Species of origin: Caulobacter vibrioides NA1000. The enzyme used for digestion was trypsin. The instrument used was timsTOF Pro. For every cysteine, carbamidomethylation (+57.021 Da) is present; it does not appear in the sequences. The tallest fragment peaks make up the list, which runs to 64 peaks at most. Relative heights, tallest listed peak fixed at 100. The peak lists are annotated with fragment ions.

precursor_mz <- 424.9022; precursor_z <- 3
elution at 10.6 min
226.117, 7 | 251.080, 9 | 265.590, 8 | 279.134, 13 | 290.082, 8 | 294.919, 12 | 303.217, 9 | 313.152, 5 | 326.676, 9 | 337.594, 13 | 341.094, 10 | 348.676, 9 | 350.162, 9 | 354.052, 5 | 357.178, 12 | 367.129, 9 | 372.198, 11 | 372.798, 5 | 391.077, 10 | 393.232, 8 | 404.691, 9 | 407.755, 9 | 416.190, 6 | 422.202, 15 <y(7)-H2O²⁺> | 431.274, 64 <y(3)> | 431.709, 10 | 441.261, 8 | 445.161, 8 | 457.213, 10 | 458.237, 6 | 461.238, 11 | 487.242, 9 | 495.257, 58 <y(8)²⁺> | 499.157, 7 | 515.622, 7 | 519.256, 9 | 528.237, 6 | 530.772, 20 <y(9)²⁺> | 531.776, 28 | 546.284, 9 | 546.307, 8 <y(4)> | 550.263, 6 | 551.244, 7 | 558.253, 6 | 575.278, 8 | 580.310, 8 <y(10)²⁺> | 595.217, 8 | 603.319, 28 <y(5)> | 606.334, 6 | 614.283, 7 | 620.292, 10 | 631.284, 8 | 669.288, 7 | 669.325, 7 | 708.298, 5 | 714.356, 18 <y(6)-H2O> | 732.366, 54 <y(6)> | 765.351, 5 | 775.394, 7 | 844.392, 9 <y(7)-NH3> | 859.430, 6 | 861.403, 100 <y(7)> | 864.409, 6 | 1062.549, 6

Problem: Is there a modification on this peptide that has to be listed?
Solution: No reportable modification.

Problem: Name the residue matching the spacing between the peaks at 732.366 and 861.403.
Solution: Difference 129.037, in line with glutamate (E) (residue mass 129.043).

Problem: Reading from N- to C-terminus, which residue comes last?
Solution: The residue is arginine (R).

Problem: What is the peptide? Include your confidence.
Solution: LVAKEEGDKQR
Conf.: 0.99

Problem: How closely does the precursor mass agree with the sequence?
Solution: We calculate m/z 424.9017, so the error is +1.1 ppm.

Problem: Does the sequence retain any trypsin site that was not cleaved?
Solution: 2 missed: after K4 and K9.

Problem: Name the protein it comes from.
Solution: Protein RecA (recA, B8H3I7), residues 9 to 19.